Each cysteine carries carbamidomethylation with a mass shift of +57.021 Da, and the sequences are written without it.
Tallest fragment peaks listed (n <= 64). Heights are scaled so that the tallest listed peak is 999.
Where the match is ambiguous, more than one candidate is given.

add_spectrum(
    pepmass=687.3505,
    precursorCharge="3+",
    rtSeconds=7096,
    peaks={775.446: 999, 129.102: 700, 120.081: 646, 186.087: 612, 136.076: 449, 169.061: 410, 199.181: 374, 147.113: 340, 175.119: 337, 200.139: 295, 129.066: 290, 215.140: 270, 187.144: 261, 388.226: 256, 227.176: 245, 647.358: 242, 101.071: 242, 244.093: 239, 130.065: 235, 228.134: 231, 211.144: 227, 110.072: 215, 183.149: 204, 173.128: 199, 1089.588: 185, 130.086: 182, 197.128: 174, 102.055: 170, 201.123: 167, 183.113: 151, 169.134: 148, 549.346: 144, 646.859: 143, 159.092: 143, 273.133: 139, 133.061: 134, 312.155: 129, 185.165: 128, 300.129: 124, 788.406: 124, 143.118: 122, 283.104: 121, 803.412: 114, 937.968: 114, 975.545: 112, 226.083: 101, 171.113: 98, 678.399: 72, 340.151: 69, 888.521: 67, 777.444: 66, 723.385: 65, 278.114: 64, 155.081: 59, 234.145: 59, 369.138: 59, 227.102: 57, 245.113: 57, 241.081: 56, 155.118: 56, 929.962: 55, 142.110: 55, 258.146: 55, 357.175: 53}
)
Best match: GQNWEEQVNSLPEVFRK - fairly high
Modified residues: none
Molecular formula: C91H138N26O29
Monoisotopic mass: 2059.0123 Da
Error: +8.4 ppm
Explained intensity: 45%
Protein: Protein-L-histidine N-pros-methyltransferase (METTL9, Q9H1A3)
Protein positions: 266-282
Taxon: Homo sapiens
Stretches of unproven order: G1-Q2, W4-E5, E6-V8, V14-R16
Ions assigned:
imm. Q	101.071
imm. E	102.055
imm. F	120.081
y1-H2O+	129.102
y1-NH3+	130.086
y1+	147.113
imm. W	159.092
b2-NH3+	169.061
b2+	186.087
b3-NH3+	283.104
b3+	300.129
internal EQV	357.175
y6++	388.226
y4+	549.346
y5+	678.399
y12++	723.385
y6+	775.446
y7+	888.521
y15++	937.968
y8+	975.545
y9+	1089.588

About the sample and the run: Sample species: Homo sapiens. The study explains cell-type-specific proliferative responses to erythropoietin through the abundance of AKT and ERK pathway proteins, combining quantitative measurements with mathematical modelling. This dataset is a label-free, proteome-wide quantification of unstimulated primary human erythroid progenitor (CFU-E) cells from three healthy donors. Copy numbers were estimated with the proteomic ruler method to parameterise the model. The sample: strain: primary erythroid progenitor (CFU-E) cells; material: whole cell lysate; clinical group: healthy donor; treatment: unstimulated, growth factor deprived; method: label-free LC-MS/MS, Q Exactive. The digesting enzyme was trypsin. The experiment used HCD for fragmentation.